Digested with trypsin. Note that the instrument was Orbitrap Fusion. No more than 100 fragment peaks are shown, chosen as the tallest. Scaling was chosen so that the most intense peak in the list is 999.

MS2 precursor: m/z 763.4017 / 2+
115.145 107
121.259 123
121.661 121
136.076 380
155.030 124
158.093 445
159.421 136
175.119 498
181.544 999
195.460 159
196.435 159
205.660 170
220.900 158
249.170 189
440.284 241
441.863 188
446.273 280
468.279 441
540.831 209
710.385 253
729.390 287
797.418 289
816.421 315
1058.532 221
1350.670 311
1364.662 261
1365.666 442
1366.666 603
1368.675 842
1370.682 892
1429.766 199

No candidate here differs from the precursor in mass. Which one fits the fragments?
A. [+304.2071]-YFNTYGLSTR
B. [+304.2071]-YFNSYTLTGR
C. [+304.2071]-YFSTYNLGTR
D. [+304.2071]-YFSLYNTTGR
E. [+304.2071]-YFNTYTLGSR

B
Matched b and y ions by option: 5 for A, 8 for B, 4 for C, 3 for D and 5 for E.

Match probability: 99%
Peaks accounted for:
y1 175.12
y4 446.27
y6 710.39
y7 797.42
y9 1058.53
b1 468.28
b3 729.39
b4 816.42
y1-NH3 158.09
a1 440.28
Imm-Y 136.08